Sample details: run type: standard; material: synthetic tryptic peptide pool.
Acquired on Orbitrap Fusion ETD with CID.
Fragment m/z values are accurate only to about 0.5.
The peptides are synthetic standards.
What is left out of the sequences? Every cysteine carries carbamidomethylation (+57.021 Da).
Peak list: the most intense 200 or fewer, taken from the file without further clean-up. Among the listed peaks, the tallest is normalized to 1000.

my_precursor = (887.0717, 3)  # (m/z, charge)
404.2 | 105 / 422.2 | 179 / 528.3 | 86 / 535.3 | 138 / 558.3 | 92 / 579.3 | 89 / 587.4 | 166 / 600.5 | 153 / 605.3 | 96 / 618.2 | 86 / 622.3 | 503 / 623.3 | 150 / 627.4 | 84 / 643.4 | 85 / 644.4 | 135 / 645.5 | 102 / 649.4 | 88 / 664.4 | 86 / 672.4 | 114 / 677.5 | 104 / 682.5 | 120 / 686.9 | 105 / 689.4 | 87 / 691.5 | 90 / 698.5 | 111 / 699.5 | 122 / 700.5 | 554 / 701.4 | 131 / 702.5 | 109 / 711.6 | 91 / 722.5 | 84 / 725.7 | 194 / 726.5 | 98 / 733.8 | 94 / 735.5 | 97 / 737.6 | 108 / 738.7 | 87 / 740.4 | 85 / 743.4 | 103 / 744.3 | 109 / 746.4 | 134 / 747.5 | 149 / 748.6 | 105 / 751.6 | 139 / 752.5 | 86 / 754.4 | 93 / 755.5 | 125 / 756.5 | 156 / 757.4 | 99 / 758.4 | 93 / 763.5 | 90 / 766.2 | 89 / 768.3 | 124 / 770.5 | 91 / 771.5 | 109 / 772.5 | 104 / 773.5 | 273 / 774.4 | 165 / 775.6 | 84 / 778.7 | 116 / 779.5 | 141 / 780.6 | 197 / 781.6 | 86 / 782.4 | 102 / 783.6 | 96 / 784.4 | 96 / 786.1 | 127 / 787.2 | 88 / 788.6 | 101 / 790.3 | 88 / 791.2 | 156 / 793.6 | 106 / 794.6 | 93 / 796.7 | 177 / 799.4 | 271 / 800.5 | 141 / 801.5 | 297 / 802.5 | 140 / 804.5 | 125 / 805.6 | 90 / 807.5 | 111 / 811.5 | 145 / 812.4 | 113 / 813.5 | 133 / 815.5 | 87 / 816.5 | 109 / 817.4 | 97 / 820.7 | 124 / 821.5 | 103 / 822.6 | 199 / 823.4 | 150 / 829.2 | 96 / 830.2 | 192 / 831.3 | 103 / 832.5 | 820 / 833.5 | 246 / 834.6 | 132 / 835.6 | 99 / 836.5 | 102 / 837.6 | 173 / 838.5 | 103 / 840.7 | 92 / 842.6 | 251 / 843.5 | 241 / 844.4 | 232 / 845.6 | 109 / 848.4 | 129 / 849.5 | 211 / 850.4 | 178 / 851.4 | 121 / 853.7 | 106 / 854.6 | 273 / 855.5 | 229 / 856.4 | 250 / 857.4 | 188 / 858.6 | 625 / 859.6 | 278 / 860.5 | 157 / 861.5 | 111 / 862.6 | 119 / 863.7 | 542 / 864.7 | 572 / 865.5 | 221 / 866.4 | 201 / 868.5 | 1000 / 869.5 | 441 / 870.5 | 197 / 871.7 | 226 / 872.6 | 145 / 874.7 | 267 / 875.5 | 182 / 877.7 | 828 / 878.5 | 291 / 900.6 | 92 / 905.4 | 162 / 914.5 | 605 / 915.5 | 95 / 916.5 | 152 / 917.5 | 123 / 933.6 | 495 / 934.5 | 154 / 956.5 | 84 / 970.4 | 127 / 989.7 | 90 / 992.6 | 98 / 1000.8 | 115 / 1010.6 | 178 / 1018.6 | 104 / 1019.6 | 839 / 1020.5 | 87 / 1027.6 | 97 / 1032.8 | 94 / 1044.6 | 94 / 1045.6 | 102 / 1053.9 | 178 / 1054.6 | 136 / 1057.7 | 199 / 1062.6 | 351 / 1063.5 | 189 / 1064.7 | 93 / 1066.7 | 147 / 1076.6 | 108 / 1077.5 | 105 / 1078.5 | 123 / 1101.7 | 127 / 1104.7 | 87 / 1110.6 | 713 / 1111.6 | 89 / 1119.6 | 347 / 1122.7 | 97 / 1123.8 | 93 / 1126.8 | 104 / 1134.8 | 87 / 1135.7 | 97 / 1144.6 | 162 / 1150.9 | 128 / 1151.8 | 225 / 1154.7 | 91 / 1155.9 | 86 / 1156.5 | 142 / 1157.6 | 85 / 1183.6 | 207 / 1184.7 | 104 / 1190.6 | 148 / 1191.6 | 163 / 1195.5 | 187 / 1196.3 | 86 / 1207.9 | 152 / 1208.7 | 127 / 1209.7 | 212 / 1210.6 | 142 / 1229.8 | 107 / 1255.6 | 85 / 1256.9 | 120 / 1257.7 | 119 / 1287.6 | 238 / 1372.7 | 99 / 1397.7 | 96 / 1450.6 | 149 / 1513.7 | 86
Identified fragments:
- 422.2: y3 +QM[Oxidation]K
- 535.3: y4 +I
- 622.3: y5 +S
- 735.5: y6 +L
- 832.5: y7 +P
- 933.6: y8 +T
- 1062.6: y9 +E
- 1209.7: y10 +F
- 1372.7: y11 +Y
- 686.9: y11^2
- 970.4: b8
- 1156.5: b9 +W
- 1287.6: b10 +M
- 644.4: b10^2
- 1450.6: b11 +Y
- 863.7: b13^2 +FE
- 914.5: b14^2 +T
- 1019.6: b16^2 +PL
- 1119.6: b18^2 +SI
- 1110.6: b18-H2O^2
- 623.3: y5 isotope
- 833.5: y7 isotope
- 934.5: y8 isotope
- 1063.5: y9 isotope
- 1157.6: b9 isotope
- 1210.6: y10 isotope
Leading candidate: NHPDFMIDWMYFETPLSIQM[Oxidation]K - secure, 99%
Modifications: oxidation on M20 | Molecular formula: C122H175N27O34S3 | Bond coverage: 11 of 20 | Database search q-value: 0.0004 | Order not shown by the fragments: N1-D8, Q19-K21